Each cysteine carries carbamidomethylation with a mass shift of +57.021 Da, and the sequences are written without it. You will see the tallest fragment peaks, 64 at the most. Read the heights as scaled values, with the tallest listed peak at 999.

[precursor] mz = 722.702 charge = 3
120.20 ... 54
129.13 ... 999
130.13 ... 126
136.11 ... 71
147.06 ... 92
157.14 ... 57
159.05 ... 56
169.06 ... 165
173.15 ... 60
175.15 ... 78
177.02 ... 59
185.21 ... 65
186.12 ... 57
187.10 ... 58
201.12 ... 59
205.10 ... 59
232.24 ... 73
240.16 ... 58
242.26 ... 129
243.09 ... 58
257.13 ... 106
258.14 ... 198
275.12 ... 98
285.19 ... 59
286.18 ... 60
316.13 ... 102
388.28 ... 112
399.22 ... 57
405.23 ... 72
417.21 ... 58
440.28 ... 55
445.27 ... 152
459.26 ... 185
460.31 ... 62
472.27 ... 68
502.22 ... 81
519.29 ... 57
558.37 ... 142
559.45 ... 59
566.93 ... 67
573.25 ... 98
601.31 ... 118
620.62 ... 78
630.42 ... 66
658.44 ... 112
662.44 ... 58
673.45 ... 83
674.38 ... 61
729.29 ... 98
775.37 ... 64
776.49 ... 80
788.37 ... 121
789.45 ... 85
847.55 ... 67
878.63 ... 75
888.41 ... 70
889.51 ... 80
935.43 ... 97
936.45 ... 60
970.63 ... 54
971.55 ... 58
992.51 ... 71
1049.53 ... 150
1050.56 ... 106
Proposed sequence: LKPAFEGVGAM(+15.99)GGFDDVALQK [99%]
PTMs: oxidation on M11
Monoisotopic mass: 2165.0827 Da
Bond coverage: 12 of 20
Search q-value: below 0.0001
Organism: Mycolicibacterium smegmatis
Order taken from the database: L1-K2, P3-A10
Fragment annotation:
- 120.20: imm(F)
- 129.13: y1-18
- 147.06: y1
- 242.26: b2
- 257.13: y2-18
- 258.14: y2-17
- 275.12: y2
- 388.28: y3
- 459.26: y4
- 460.31: y4 isotope
- 558.37: y5
- 658.44: a6
- 673.45: y6
- 788.37: y7
- 935.43: y8
- 936.45: y8 isotope
- 970.63: b10
- 992.51: y9
- 1049.53: y10
- 1050.56: y10 isotope

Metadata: The biological material was derived from Mycolicibacterium smegmatis. The protease used was trypsin. The peptides were measured on Orbitrap Fusion. Fragment tolerance: 0.5 m/z.